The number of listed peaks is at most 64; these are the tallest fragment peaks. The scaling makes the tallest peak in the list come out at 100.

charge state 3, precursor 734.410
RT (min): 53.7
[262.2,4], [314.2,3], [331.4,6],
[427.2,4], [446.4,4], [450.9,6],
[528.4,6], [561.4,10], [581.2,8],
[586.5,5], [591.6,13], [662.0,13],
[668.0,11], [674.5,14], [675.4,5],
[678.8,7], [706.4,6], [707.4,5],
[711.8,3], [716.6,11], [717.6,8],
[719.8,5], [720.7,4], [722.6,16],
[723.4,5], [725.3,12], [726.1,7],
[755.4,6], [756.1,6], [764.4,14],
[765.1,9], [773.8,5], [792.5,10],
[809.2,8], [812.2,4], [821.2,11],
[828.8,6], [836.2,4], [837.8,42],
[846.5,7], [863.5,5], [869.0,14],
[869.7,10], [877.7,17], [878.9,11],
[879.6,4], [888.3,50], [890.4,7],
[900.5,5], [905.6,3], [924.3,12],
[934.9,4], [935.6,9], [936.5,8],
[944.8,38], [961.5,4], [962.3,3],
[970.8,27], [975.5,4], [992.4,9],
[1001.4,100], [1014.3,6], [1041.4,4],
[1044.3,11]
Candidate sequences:
1. TVIITGANTGIGKETAIDLASR - very strong, 99%
PTMs: none | Formula: C94H165N27O33 | Calculated mass: 2200.2063 Da | Share of listed intensity explained: 55% | Bonds covered: 12 of 21 | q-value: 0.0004 | Observed mass: 2200.208 Da | Order not shown by the fragments: T1-V2, A7-N8, T9-K13, T15-A16, L19-A20, S21-R22
Fragment ions:
262.2: y2
314.2: b3
427.2: b4
446.4: y4
528.4: b5
561.4: y5
668.0: y20^3+
674.5: y6
675.4: y6 isotope
716.6: y14^2+
764.4: b16^2+ or y15-18^2+
809.2: y16^2+
821.2: b17^2+
837.8: y17^2+
846.5: y8
869.7: b18-18^2+
888.3: y18^2+
944.8: y19^2+
970.8: b20^2+
975.5: y9
1001.4: y20^2+

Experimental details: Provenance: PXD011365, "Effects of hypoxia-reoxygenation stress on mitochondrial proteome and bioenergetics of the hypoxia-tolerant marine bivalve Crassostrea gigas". The sample is from Magallana gigas. Experimental condition: material: gill mitochondria. Proteins were digested with trypsin. Fragmentation was carried out by CID. The fragment scans are low resolution (about ±0.5 m/z).